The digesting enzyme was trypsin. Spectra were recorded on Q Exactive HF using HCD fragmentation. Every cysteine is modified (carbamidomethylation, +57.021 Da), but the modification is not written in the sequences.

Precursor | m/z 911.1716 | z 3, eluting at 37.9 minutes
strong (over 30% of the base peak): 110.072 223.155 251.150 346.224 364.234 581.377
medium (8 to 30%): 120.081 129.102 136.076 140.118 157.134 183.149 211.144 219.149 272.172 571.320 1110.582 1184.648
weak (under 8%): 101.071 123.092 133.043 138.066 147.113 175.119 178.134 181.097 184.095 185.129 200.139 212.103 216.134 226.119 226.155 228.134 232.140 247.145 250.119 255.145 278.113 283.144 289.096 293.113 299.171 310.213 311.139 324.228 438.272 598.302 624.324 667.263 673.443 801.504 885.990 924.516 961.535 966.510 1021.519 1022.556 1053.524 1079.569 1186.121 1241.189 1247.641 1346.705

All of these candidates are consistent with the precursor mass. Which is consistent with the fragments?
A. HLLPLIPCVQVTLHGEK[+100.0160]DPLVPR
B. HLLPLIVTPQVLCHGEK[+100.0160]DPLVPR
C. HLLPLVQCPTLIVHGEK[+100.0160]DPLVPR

C. Matches among the b and y ions: 12 for A, 12 for B and 17 for C.

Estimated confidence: 0.99
Interpreted peaks:
175.119,y1
272.172,y2
581.377,y5
924.516,y7
1110.582,y9
1247.641,y10
624.324,y10(2+)
1346.705,y11
885.990,y15(2+)
1079.569,y18(2+)
1184.648,y20(2+)
1241.189,y21(2+)
251.150,b2
364.234,b3
673.443,b6
801.504,b7
961.535,b8
255.145,y2-NH3
1021.519,y17-NH3(2+)
346.224,b3-H2O
571.320,b10-H2O(2+)
223.155,a2
183.149,int LP-CO
200.139,int VQ-CO
211.144,int LP
228.134,int VQ
289.096,int QC
310.213,int PLV
324.228,int LLP
438.272,int PLVQ
598.302,int PLVQC
101.071,immonium Q
110.072,immonium H
133.043,immonium C(cam)